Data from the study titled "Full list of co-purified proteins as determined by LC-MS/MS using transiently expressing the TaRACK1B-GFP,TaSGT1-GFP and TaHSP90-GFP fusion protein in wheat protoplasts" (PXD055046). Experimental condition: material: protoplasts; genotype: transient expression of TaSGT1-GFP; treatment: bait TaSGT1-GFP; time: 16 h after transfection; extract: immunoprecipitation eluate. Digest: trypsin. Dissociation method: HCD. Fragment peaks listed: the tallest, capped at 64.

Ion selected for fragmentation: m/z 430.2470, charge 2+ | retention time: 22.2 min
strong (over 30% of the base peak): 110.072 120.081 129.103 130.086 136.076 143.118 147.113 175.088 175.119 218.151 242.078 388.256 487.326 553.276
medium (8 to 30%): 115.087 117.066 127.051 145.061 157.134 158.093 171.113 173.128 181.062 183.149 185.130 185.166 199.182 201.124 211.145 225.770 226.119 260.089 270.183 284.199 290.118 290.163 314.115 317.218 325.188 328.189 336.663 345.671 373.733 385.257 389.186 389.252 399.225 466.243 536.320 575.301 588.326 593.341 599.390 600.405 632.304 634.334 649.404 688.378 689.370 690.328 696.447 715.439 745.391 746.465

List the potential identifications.
GSDIVAVAK
Certainty: 99%

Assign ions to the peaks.
a2 at 117.066 | b2-H2O at 127.051 | y1-H2O at 129.103 | y1-NH3 at 130.086 | b2 at 145.061 | y1 at 147.113 | y2-NH3 at 201.124 | y2 at 218.151 | b3-H2O at 242.078 | b3 at 260.089 | internal VAV at 270.183 | internal IVA at 284.199 | y3 at 317.218 | internal DIV at 328.189 | y4 at 388.256 | internal DIVA at 399.225 | y5 at 487.326 | y6 at 600.405 | y7 at 715.439

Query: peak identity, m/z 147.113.
The m/z 147.113 peak is y1, meaning the last residue (K), charge 1+.

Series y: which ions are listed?
y1, y2, y3, y4, y5, y6 and y7.

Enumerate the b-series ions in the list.
b2 and b3.

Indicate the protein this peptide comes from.
RNA helicase (LOC123077632, A0A3B6GPI4), residues 201 to 209; it is shared, with other genes numbering 4.